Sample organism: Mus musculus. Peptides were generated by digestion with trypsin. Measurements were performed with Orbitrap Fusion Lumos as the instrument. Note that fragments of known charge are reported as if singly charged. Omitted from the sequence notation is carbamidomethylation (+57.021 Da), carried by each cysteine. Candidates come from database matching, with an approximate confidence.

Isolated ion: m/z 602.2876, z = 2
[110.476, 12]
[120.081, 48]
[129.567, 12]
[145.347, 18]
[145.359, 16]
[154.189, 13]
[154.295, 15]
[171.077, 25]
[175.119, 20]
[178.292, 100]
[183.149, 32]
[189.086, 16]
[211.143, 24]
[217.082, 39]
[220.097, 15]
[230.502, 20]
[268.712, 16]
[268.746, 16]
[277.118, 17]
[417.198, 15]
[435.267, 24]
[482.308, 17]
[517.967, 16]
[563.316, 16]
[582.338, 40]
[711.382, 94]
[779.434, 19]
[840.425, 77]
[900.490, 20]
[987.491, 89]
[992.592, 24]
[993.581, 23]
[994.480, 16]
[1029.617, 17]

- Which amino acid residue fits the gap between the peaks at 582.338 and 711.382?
  The gap is 129.044, which matches glutamate (E), residue mass 129.043.

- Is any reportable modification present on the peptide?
  No, none to report.

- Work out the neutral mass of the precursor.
  1202.561 Da, which is the difference m/z − 1.00728 multiplied by 2.

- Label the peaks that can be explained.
  175.12 → y_1
435.27 → y_3
582.34 → y_4
711.38 → y_5
840.43 → y_6
987.49 → y_7
217.08 → b_2
189.09 → a_2
277.12 → internal FE
120.08 → immonium F

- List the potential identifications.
  #1 TDFEEFFLR (confidence 99%)

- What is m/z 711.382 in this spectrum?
  Ion y_5 is the peak at m/z 711.382: the last 5 residues (EFFLR), charge 1+.

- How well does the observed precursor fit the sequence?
  Referenced to the computed m/z of 602.2877, the error is -0.1 ppm.

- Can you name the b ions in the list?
  b2.

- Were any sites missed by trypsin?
  No missed sites.